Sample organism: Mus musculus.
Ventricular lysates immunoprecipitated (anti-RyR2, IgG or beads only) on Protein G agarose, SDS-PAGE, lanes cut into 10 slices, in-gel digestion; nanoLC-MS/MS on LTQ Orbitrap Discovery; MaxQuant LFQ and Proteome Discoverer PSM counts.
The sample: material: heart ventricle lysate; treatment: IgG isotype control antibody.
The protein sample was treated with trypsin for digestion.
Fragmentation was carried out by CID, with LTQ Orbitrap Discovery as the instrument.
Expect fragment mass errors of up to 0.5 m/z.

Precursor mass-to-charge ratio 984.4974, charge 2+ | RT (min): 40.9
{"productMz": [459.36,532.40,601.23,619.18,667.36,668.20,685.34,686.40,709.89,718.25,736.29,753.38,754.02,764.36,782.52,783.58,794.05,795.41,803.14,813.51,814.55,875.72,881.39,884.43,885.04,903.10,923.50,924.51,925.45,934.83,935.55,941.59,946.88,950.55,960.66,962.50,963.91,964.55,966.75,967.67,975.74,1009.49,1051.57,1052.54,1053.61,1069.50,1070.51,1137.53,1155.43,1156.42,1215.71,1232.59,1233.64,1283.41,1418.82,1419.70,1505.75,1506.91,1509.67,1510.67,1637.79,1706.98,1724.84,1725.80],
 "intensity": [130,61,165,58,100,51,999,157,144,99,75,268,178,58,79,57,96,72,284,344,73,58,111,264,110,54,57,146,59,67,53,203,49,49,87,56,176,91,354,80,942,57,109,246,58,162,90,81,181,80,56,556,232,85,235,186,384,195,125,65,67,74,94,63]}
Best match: VTYVSWYQQKPEQSPK
Conf.: near certain
Runners-up: -
Mods: none
Elemental formula: C91H134N22O27
Theoretical neutral mass: 1966.9789 Da
Matched intensity: 82%
Backbone bonds with an ion: 13 of 15
Taxon: Mus musculus
Order not shown by the fragments: P11-E12, P15-K16
Peak identities: y6 (685.34); precursor-H2O++ (975.74); y10 (1232.59); y12 (1505.75); y7 (813.51); y13++ (803.14); y12++ (753.38); y14++ (884.43); y9-NH3 (1052.54); y11 (1418.82); y10 13C (1233.64); y8 (941.59); y12 13C (1506.91); y11 13C (1419.70); b9 (1155.43); y9 (1069.50); y6 13C (686.40); y8-NH3 (924.51); y11++ (709.89); y4 (459.36); b12 (1509.67); b7-H2O (881.39); y9-H2O (1051.57); y6-H2O (667.36); b6-H2O (718.25); y13-H2O++ (794.05); b14 (1724.84); y9 13C (1070.51); b10 (1283.41); b9-H2O (1137.53); b9 13C (1156.42); b6 (736.29); b14-H2O (1706.98); y7 13C (814.55); y7-H2O (795.41); y15++ (934.83); b13 (1637.79); b12 13C (1510.67); b14 13C (1725.80); b5-H2O (532.40); y8-NH3 13C (925.45); y9-NH3 13C (1053.61); y8-H2O (923.50); b8-H2O (1009.49); y10-NH3 (1215.71); y6-H2O 13C (668.20)